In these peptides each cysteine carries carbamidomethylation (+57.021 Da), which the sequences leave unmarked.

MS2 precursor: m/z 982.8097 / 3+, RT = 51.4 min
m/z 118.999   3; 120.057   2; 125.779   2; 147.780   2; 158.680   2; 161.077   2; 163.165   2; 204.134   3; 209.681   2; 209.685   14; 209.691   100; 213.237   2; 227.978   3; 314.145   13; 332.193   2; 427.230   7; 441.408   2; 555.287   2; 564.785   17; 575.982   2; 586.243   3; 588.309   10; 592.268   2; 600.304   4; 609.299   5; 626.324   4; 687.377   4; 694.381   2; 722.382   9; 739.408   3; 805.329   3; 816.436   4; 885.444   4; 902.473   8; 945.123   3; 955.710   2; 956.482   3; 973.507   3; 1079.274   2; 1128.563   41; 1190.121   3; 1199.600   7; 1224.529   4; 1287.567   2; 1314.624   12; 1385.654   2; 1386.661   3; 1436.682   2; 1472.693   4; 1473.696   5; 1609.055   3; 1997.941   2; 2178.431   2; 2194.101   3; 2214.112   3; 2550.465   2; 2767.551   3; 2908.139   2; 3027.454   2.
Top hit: NAQIQALYAEDGSLSADAPSEQVQQQGK [very strong]
Molecular formula: C123H196N36O48
Monoisotopic mass: 2945.4003 Da
Precursor error: +2.4 ppm
Share of listed intensity explained: 47%
Organism: Homo sapiens
Assignments:
* 204.134 = y(2)
* 314.145 = b(3)
* 332.193 = y(3)
* 427.230 = b(4)
* 555.287 = b(5)
* 564.785 = y(10)(2+)
* 588.309 = y(5)
* 600.304 = y(11)(2+)
* 609.299 = b(6)-17
* 626.324 = b(6)
* 687.377 = y(6)
* 722.382 = b(7)-17
* 739.408 = b(7)
* 885.444 = b(8)-17
* 902.473 = b(8)
* 956.482 = b(9)-17
* 973.507 = b(9)
* 1128.563 = y(10)
* 1199.600 = y(11)
* 1314.624 = y(12)
* 1385.654 = y(13)
* 1386.661 = y(13) 13C
* 1472.693 = y(14)
* 1473.696 = precursor(2+)

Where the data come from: organism=Homo sapiens. Experimental condition: strain: U2OS; material: cells; extract: SUMO-modified peptides enriched; method: Q Exactive HF, fractionated; fraction: fraction 2. Proteins were cut into peptides with trypsin. Fragmented using HCD.